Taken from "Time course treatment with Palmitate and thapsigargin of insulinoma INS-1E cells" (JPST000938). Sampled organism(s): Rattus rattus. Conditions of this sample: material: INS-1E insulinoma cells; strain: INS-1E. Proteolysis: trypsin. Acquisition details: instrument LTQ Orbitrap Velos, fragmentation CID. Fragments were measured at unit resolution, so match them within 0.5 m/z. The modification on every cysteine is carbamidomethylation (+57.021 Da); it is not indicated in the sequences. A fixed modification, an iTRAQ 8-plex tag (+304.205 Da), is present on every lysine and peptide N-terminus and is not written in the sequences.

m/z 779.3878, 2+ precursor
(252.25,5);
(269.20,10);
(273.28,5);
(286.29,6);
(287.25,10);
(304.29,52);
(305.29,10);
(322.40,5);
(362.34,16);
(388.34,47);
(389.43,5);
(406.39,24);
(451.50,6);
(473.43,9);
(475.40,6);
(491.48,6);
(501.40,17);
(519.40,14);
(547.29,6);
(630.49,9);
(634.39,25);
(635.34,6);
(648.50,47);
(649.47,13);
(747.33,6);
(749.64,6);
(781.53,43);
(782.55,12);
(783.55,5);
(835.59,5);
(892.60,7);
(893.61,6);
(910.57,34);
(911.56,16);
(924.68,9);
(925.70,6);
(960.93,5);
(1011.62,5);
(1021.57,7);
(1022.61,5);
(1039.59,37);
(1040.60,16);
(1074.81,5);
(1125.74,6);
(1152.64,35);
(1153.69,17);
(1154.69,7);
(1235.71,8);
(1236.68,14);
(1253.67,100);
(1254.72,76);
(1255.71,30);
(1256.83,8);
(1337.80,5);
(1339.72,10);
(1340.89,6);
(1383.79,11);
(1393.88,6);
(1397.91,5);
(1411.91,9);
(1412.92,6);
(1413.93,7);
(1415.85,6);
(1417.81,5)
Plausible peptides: {"TLEEFSNEER": "99%"}
Modified residues: only the fixed ones; Precursor error: -0.9 ppm; Explained intensity: 53%; Cleavages seen: 9 of 9; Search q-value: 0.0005; From protein: HECT and RLD domain containing E3 ubiquitin protein ligase family member 1 (Herc1, A0A0G2JTT6); Precursor neutral mass: 1556.761 Da
Identified fragments: 286.29: y2-H2O, 287.25: y2-NH3, 304.29: y2, 406.39: b1, 491.48: a2, 501.40: b2-H2O, 519.40: b2, 547.29: y4, 630.49: b3-H2O, 634.39: y5, 635.34: y5 isotope, 648.50: b3, 649.47: b3 isotope, 749.64: a4, 781.53: y6, 782.55: y6 isotope, 892.60: y7-H2O, 910.57: y7, 911.56: y7 isotope, 924.68: b5, 925.70: b5 isotope, 1011.62: b6, 1021.57: y8-H2O, 1039.59: y8, 1040.60: y8 isotope, 1125.74: b7, 1152.64: y9, 1153.69: y9 isotope, 1236.68: b8-H2O, 1383.79: b9